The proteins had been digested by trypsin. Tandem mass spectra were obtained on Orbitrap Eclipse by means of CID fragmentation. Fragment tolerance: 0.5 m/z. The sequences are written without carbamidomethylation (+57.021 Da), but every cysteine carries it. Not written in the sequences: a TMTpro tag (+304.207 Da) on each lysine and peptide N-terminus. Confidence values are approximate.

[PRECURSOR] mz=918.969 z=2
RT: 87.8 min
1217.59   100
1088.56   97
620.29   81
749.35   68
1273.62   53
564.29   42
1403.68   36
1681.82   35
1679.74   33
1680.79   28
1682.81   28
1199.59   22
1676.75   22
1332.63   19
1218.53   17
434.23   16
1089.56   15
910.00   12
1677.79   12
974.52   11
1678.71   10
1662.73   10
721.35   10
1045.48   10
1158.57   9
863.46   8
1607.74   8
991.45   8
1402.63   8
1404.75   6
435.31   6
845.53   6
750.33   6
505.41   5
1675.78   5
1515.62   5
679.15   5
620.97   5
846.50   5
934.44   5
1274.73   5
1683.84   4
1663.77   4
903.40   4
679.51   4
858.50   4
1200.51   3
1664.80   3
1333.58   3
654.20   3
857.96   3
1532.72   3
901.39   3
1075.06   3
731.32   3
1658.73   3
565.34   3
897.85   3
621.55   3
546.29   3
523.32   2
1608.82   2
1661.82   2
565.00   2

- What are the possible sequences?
  EADEPGAALDEIFR, probability 0.99

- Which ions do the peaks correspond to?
  b1 (434.23), b2 (505.41), y4-H2O (546.29), y4 (564.29), b3 (620.29), y5 (679.51), a4 (721.35), b4-H2O (731.32), b4 (749.35), b4 13C (750.33), y7-H2O (845.53), y7 (863.46), b6 (903.40), precursor-H2O++ (910.00), y8 (934.44), b7 or y9-NH3 (974.52), y9 (991.45), b8 (1045.48), y10 (1088.56), y10 13C (1089.56), b9 (1158.57), y11-H2O (1199.59), y11 (1217.59), y11 13C (1218.53), b10 (1273.62), b10 13C (1274.73), y12 (1332.63), y12 13C (1333.58), b11 (1402.63), y13 (1403.68), y13 13C (1404.75), b12 (1515.62), b13 (1662.73), b13 13C (1663.77)

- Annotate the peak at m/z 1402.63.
  What appears at m/z 1402.63 is b11, namely the first 11 residues (EADEPGAALDE), charge 1+.

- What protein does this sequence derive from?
  TetR-family transcriptional regulator (KY5_3377c, A0A291QA98), residues 167 to 180.